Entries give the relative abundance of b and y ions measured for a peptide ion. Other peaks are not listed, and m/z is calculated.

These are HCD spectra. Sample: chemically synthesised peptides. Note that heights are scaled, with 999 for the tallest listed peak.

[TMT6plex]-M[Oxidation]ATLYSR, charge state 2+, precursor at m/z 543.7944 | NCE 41
175.12 999 y1
262.15 140 y2
377.21 60 b1
425.21 110 y3
448.24 40 b2
538.30 420 y4
549.29 170 b3
639.35 220 y5
662.37 150 b4
710.38 849 y6
825.44 50 b5

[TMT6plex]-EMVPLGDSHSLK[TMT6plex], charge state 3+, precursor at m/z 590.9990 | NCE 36
357.23 130 y4 2+
359.21 90 b1
376.28 270 y1
400.75 70 y5 2+
458.26 30 y6 2+
486.77 40 y7 2+
489.36 380 y2
490.25 350 b2
576.39 929 y3
589.32 999 b3
591.84 100 y9 2+
598.30 50 b9 2+
641.37 10 y10 2+
641.82 60 b10 2+
686.37 40 b4
698.36 10 b11 2+
713.45 110 y4
799.46 120 b5
800.48 80 y5
856.48 50 b6
915.51 20 y6
971.51 390 b7
972.53 180 y7
1058.54 270 b8
1085.62 20 y8
1182.67 70 y9

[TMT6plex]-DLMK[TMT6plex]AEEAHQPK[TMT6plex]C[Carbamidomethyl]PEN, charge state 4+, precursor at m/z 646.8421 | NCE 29
133.06 30 y1
345.20 60 b1
359.16 130 y3
458.28 20 b2
473.79 50 b4 2+
487.25 160 y6 2+
495.27 250 b9 3+
509.31 50 b5 2+
519.19 80 y4
537.96 709 b10 3+
551.28 70 y7 2+
570.31 10 b11 3+
573.83 140 b6 2+
589.32 20 b3
619.81 40 y8 2+
638.35 729 b7 2+
655.33 70 y9 2+
673.87 999 b8 2+
689.39 130 b12 3+
742.40 450 b9 2+
742.74 100 b13 3+
806.43 110 b10 2+
876.44 20 y5
973.50 430 y6
1101.56 30 y7
1346.74 20 b8

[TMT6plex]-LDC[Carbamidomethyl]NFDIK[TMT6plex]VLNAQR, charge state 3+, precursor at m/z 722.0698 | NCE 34
175.12 214 y1
343.25 71 b1
458.28 214 b2
585.88 999 y8 2+
700.41 71 y6
732.35 71 b4
732.90 214 b8 2+
782.43 143 b9 2+
853.96 143 y12 2+
896.00 71 b11 2+
911.48 71 y13 2+
994.45 214 b6

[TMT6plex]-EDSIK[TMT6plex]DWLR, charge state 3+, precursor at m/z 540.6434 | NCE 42
175.12 519 y1
288.20 50 y2
359.21 70 b1
473.79 10 y5 2+
516.31 120 b5 2+
530.33 20 y6 2+
561.27 180 b3
573.82 999 b6 2+
589.31 50 y4
631.36 60 y8 2+
666.86 90 b7 2+
674.36 60 b4
723.41 90 b8 2+
946.57 10 y5

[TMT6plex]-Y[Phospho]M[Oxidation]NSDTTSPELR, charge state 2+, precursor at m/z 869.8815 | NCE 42
175.12 779 y1
288.20 999 y2
417.25 30 y3
473.20 450 b1
514.30 440 y4
601.33 240 y5
620.24 20 b2
702.38 190 y6
734.28 10 b3
803.43 619 y7
821.31 10 b4
918.45 60 y8
936.34 30 b5
1005.48 70 y9
1119.53 100 y10

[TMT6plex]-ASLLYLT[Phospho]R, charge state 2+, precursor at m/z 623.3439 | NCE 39
175.12 450 y1
301.21 210 b1
388.24 230 b2
501.32 589 b3
614.41 999 b4
777.47 519 b5
890.55 80 b6

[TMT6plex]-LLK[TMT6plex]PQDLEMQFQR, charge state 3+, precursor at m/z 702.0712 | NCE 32
175.12 260 y1
303.18 20 y2
343.25 250 b1
407.30 669 b3 2+
450.25 50 y3
455.83 10 b4 2+
456.34 170 b2
519.86 130 b5 2+
577.37 999 b6 2+
633.91 140 b7 2+
646.31 40 y10 2+
698.43 470 b8 2+
709.35 170 y5
763.95 180 b9 2+
813.60 60 b3
824.94 130 y11 2+
827.98 280 b10 2+
838.39 80 y6
881.48 150 y12 2+
901.52 80 b11 2+
951.47 430 y7
965.55 120 b12 2+
1066.50 60 y8
1291.61 370 y10

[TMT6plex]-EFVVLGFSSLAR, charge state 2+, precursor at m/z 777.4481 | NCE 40
175.12 729 y1
246.16 100 y2
359.21 999 b1
446.27 80 y4
506.28 799 b2
533.30 70 y5
605.35 919 b3
680.37 70 y6
704.42 929 b4
737.39 420 y7
817.50 380 b5
850.48 430 y8
874.52 490 b6
949.55 430 y9
1021.59 100 b7
1048.61 300 y10
1108.62 70 b8
1195.68 509 y11
1308.74 20 b10
1379.78 110 b11

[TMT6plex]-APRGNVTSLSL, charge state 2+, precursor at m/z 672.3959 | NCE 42
132.10 400 y1
219.13 779 y2
301.21 519 b1
363.22 230 b5 2+
398.26 50 b2
412.75 100 b6 2+
419.25 10 y4
463.27 370 b7 2+
506.79 999 b8 2+
563.33 240 b9 2+
606.85 180 b10 2+
611.38 30 b4
725.43 90 b5
824.49 60 b6
925.54 60 b7
1012.57 220 b8
1043.58 120 y10
1125.66 30 b9
1212.69 10 b10

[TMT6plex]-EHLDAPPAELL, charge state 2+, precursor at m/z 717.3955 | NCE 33
132.10 30 y1
245.19 100 y2
359.21 30 b1
398.21 290 b5 2+
446.74 999 b6 2+
495.27 110 b7 2+
496.27 70 b2
530.78 300 b8 2+
542.32 40 y5
595.31 559 b9 2+
609.36 60 b3
639.37 250 y6
651.85 60 b10 2+
724.38 390 b4
795.42 799 b5
892.47 70 b6
1060.56 50 b8
1189.61 110 b9

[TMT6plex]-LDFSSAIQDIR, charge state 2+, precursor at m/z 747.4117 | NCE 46
175.12 949 y1
288.20 999 y2
343.25 240 b1
403.23 80 y3
458.28 779 b2
531.29 40 y4
605.35 170 b3
644.37 40 y5
692.38 220 b4
715.41 50 y6
779.41 380 b5
802.44 30 y7
850.45 240 b6
889.47 30 y8
963.53 30 b7
1036.54 150 y9
1151.57 40 y10
1206.62 20 b9

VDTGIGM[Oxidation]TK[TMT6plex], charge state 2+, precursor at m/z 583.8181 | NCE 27
215.10 50 b2
316.15 50 b3
341.19 40 y4 2+
373.17 160 b4
376.28 130 y1
397.74 70 y5 2+
426.25 130 y6 2+
476.77 579 y7 2+
477.32 220 y2
486.26 210 b5
534.28 70 y8 2+
543.28 30 b6
624.36 140 y3
681.38 999 y4
690.31 50 b7
791.36 20 b8
794.46 90 y5
851.49 90 y6
952.53 30 y7